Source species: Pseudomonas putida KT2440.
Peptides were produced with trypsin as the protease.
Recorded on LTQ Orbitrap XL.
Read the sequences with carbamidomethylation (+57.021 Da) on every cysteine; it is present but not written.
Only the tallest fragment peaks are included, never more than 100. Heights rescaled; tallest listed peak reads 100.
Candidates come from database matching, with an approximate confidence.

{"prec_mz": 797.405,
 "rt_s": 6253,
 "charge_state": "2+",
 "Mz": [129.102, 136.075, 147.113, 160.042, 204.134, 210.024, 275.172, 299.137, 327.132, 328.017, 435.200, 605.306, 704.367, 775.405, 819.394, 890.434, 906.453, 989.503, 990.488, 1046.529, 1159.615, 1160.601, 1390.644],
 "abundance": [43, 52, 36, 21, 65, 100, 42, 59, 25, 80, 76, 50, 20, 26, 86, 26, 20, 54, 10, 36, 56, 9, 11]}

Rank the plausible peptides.
YRDVAVDAVGLCAGK, 99%

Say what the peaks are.
129.102 [y1-H2O], 136.075 [immonium Y], 147.113 [y1], 204.134 [y2], 275.172 [y3], 435.200 [b3], 605.306 [b5], 704.367 [b6], 775.405 [y8], 819.394 [b7], 890.434 [b8], 989.503 [b9], 1046.529 [b10], 1159.615 [b11]